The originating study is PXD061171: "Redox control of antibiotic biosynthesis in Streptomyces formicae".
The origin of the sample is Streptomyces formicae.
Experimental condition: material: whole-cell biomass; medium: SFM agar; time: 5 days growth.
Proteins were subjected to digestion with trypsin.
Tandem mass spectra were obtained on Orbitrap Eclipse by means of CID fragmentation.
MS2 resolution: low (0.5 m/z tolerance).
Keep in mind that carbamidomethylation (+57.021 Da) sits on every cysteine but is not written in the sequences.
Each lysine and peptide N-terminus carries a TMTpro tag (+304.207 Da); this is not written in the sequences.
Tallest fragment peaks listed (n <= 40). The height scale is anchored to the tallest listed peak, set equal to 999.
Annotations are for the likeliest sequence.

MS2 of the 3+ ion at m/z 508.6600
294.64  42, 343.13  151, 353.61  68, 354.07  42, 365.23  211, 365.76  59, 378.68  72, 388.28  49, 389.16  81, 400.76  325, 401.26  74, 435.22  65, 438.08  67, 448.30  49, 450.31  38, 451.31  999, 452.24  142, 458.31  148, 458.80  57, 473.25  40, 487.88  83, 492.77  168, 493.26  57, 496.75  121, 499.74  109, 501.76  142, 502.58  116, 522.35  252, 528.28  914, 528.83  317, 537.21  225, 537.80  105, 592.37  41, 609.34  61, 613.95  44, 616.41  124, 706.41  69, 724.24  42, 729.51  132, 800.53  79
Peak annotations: 451.31 = y(1) +K, 522.35 = y(2) +A, 609.34 = y(3) +S, 616.41 = b(3) +VVL, 729.51 = b(4) +L, 365.23 = b(4)++, 800.53 = b(5) +A, 400.76 = b(5)++, 458.31 = b(6)++ +D, 501.76 = b(7)++ +S, 537.21 = b(8)++ +A, 592.37 = y(3)-NH3, 706.41 = y(4)-H2O, 492.77 = b(7)-H2O++, 528.28 = b(8)-H2O++, 452.24 = y(1) isotope
Leading candidate: VVLLADSAK
Confidence in the match: 99%
Also possible: -
Modified residues: only the fixed ones
Chemical formula: C57[13C]14H124N12[15N]4O19
Bond coverage: 6 of 8
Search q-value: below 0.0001
Measured neutral mass: 1522.958 Da
Order not shown by the fragments: V1-L3